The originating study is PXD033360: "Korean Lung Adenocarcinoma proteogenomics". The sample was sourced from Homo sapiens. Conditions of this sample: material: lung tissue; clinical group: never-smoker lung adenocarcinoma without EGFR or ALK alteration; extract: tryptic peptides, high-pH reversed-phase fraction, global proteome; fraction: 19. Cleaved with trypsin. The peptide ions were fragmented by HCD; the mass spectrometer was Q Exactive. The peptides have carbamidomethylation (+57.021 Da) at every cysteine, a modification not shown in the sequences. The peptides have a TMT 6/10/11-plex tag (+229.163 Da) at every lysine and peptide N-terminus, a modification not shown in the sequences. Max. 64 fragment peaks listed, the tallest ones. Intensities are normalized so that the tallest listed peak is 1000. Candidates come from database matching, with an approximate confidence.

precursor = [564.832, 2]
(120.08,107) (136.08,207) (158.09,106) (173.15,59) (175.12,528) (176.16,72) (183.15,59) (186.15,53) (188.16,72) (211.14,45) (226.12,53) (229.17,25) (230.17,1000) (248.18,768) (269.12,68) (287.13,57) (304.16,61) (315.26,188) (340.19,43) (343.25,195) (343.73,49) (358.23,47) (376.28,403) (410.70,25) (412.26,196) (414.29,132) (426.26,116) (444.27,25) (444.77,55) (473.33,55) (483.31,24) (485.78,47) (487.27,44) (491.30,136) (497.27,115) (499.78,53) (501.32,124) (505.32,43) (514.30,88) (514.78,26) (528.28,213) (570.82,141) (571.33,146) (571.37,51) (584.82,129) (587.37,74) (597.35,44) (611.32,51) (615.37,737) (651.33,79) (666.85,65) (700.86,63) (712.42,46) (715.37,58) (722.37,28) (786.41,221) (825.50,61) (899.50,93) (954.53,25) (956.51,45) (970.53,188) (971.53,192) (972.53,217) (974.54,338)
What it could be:
1. IASNPLER [very high]
Mods: only the fixed ones
Formula: C46[13C]4H86N13[15N]O15
Share of listed intensity explained: 45%
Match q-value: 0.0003
Source protein: Protein TASOR (TASOR, Q9UK61)
Species: Homo sapiens
Observed mass: 1127.649 Da
Ion assignments:
* 230.17 = tag ion
* 615.37 = b4+
* 175.12 = y1+
* 786.41 = y7+
* 343.25 = b1+
* 315.26 = a1+
* 414.29 = b2+
* 501.32 = b3+
* 497.27 = y4-NH3+
* 158.09 = y1-NH3+
* 514.30 = y4+
* 587.37 = a4+
* 825.50 = b6+
* 304.16 = y2+
* 715.37 = y6+
* 287.13 = y2-NH3+
* 473.33 = a3+
* 611.32 = y5-NH3+
* 712.42 = b5+
* 597.35 = b4-H2O+
* 340.19 = int PLE
* 483.31 = b3-H2O+